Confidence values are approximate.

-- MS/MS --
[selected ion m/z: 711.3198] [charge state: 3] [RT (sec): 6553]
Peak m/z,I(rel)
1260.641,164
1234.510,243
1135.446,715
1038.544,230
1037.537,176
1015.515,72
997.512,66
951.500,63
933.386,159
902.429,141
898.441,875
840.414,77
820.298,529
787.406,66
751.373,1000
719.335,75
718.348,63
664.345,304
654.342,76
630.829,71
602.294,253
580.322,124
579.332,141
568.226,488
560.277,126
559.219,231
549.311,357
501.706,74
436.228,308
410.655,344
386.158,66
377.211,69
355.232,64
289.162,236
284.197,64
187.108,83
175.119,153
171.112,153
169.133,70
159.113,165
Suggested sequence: [Gln->pyro-Glu]-QHHGFDDLSDVFSDLFGGR
Estimated probability: 0.99
Chemical formula: C95H130N26O31; Monoisotopic mass: 2130.9395 Da; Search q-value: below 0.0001; Source protein: Chaperone DnaJ domain protein (Pden_0507, A1AZC5); Protein positions: 95-113
Identified fragments:
y1 175.119
y3 289.162
y4 436.228
y5 549.311
y6 664.345
y7 751.373
y8 898.441
y9 997.512
b3 386.158
b7 820.298
b7^2 410.655
b8 933.386
b10 1135.446
b10^2 568.226
b11 1234.510
b9-H2O^2 501.706
b10-H2O^2 559.219

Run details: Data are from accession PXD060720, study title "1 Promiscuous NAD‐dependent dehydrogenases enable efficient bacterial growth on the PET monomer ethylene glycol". In terms of species, the sample is from Paracoccus denitrificans SD1. The sample: material: cells. Cleaved with trypsin. Spectra from Orbitrap Exploris 480, fragmentation method HCD.